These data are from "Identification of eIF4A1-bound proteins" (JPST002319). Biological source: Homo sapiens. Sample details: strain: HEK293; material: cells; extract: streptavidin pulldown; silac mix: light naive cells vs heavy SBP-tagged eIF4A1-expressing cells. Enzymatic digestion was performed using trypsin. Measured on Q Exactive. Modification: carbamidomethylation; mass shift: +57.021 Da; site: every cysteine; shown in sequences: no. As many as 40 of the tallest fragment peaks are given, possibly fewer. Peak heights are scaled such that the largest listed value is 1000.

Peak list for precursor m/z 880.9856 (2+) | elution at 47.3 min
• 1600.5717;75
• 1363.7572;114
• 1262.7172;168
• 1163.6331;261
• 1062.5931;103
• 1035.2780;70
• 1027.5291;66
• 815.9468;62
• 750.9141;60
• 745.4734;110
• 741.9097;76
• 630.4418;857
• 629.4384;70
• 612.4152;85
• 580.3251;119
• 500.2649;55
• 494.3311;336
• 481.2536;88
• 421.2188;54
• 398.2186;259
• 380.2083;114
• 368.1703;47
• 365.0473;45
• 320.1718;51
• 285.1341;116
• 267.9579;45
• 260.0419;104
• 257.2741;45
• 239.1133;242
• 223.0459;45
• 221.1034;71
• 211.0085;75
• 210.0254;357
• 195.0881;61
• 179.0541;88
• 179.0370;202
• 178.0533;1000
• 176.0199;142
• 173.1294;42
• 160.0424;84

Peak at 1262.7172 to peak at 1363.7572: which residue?
The residue mass of threonine (T) is 101.0477, which matches the gap of 101.0400.

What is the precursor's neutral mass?
1759.957 Da, which is the difference m/z − 1.00728 multiplied by 2.

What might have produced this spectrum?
{"IFHTVTTTDDPVIR[+10.0083]K[+8.0142]": 0.99}

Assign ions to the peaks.
- b3-H2O, 380.2083
- b3, 398.2186
- b4-H2O, 481.2536
- b5-H2O, 580.3251
- y5, 630.4418
- y13-H2O++, 741.9097
- y6, 745.4734
- y13++, 750.9141
- y14-NH3++, 815.9468
- y9, 1062.5931
- y10, 1163.6331
- y11, 1262.7172
- y12, 1363.7572